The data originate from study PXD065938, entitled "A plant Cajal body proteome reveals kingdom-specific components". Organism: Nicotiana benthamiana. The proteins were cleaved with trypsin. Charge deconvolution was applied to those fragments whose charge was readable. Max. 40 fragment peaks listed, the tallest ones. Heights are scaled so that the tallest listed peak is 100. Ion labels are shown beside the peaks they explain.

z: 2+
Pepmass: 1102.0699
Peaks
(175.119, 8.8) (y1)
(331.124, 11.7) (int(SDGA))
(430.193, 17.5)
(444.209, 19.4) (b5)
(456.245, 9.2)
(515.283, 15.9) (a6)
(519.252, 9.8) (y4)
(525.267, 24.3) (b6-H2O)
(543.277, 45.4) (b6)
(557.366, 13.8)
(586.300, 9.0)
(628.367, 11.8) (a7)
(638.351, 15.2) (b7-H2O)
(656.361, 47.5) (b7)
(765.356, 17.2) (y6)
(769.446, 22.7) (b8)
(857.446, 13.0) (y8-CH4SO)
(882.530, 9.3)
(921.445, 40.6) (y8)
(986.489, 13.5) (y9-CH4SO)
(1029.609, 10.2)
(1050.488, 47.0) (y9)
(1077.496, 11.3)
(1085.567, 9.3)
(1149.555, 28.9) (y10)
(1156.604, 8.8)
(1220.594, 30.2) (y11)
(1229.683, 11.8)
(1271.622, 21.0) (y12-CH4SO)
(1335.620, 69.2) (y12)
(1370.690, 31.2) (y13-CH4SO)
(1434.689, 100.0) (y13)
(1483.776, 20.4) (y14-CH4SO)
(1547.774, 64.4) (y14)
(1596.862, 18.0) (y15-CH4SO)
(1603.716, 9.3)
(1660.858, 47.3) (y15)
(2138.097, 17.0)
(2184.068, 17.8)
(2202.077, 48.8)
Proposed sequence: LSDGAVLIVDAVEGVM(+15.99)VNTER, probability 99%
Mods: oxidation on M16; Molecular formula: C93H159N25O34S; Calculated mass: 2202.1202 Da; Error: +2.3 ppm; Matched intensity: 80%; Bonds covered: 12 of 20; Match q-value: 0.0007; Measured neutral mass: 2202.125 Da; Order taken from the database: L1-A5, G14-V15, M16-V17, N18-E20